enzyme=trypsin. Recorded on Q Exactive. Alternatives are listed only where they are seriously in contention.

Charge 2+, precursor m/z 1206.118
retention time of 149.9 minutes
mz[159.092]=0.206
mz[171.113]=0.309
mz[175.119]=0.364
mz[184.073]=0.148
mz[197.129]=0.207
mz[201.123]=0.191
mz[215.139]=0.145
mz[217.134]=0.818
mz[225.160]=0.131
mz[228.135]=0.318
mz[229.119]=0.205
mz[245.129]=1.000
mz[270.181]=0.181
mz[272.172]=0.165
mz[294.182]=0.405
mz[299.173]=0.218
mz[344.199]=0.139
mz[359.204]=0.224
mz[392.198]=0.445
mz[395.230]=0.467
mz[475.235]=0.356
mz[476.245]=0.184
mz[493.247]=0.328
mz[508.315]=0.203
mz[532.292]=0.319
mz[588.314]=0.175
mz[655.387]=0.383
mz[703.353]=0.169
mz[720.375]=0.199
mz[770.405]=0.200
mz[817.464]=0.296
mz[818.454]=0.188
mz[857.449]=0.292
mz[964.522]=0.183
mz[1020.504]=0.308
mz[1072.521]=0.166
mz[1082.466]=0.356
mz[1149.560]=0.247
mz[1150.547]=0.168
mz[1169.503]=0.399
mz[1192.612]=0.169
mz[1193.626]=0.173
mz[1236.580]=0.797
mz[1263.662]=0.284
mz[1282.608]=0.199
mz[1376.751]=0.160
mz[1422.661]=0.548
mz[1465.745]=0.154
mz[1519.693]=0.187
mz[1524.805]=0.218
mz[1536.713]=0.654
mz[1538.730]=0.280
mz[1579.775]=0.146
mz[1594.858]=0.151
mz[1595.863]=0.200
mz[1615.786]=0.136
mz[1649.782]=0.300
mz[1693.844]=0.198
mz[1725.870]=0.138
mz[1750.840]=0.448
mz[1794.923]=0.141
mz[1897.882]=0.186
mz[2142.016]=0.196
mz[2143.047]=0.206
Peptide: GLVPFFTLNWSEYSDFLTFK - 0.99
PTMs: none
Elemental formula: C119H163N23O31
Theoretical neutral mass: 2410.1885 Da
Explained intensity: 43%
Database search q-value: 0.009
Neutral mass: 2410.221 Da
Stretches of unproven order: G1-L2, P4-F5, F19-K20
Ion assignments: y_2 at 294.182, y_3 at 395.230, y_4 at 508.315, y_5 at 655.387, y_6 at 770.405, y_7 at 857.449, y_8 at 1020.504, y_9 at 1149.560, y_10 at 1236.580, y_11 at 1422.661, y_12 at 1536.713, y_13 at 1649.782, y_14 at 1750.840, y_15 at 1897.882, y_17 at 2142.016, b_2 at 171.113, b_3 at 270.181, y_12-NH3 at 1519.693, internal VPF at 344.199, internal PFF at 392.198, internal PFFT at 493.247, internal PFFTLN at 720.375, immonium W at 159.092